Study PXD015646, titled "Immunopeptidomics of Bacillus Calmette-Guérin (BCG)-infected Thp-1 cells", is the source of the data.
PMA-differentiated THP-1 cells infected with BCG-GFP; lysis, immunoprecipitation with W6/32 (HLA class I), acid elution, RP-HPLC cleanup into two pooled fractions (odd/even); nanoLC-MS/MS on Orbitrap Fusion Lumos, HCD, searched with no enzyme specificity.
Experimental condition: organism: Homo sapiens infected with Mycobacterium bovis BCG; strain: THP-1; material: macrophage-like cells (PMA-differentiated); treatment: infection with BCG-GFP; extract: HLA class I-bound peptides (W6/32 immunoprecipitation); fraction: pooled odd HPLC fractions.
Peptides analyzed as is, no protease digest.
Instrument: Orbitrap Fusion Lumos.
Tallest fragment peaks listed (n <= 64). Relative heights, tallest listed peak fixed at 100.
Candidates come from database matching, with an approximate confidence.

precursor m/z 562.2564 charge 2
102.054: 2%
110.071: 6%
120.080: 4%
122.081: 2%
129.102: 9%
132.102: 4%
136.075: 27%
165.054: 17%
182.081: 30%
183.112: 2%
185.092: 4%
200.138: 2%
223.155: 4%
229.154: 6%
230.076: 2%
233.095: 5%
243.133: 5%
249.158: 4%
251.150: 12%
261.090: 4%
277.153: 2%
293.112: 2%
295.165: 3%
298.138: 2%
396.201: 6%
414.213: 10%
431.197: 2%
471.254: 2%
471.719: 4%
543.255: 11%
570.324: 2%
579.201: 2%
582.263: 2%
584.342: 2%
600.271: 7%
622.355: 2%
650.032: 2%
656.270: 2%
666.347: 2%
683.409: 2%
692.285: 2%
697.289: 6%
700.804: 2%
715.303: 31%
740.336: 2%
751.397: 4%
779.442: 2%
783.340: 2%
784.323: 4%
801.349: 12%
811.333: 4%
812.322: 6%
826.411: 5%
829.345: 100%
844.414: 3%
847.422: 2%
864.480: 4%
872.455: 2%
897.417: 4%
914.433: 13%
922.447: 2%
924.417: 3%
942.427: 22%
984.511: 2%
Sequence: HLYEGDNLY
Posterior probability: 0.99
Mods: none
Chemical formula: C51H70N12O17
Intensity explained: 72%
Measured neutral mass: 1122.498 Da
Marked peaks: 829.345 [b7]; 715.303 [b6]; 182.081 [y1]; 136.075 [imm Y]; 942.427 [b8]; 914.433 [a8]; 801.349 [a7]; 251.150 [b2]; 543.255 [b4]; 414.213 [b3]; 600.271 [b5]; 110.071 [imm H]; 812.322 [b7-NH3]; 697.289 [b6-H2O]; 396.201 [b3-H2O]; 811.333 [b7-H2O]; 223.155 [a2]; 471.719 [b8²⁺]; 295.165 [y2]; 924.417 [b8-H2O]; 582.263 [b5-H2O]; 277.153 [y2-H2O]; 230.076 [int DN]; 692.285 [y6-H2O]; 102.054 [imm E]; 293.112 [int YE]